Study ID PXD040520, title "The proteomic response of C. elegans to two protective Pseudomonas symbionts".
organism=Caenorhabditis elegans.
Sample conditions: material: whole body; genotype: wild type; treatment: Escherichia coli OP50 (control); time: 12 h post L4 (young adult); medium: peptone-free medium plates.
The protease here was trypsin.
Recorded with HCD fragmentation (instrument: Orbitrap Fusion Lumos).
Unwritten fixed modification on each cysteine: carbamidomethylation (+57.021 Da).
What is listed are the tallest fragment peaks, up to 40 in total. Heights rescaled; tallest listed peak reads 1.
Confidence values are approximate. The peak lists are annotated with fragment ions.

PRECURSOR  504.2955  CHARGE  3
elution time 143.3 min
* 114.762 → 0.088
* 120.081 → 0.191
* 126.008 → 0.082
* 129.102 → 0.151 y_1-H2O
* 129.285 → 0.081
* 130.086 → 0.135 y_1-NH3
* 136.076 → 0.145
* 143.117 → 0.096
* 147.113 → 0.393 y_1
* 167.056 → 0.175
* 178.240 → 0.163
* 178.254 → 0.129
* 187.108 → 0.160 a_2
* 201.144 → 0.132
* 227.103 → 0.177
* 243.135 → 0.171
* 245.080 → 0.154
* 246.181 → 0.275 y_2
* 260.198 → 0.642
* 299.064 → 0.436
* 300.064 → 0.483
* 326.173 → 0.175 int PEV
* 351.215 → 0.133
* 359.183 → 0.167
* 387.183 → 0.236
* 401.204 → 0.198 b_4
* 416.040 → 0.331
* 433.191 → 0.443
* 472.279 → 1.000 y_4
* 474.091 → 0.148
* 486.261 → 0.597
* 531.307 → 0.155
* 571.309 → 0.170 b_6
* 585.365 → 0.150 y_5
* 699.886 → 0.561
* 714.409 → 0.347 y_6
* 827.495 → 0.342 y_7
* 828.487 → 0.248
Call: VDSVVAILEIPEVK
Est. probability: 98%
Modified residues: none; Molecular formula: C69H119N15O22; Error: -0.5 ppm; Backbone bonds with an ion: 8 of 13; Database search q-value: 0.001; Protein: Eukaryotic translation initiation factor 3 subunit E (eif-3.E, O61820); Residues: 85-98; Organism: Caenorhabditis elegans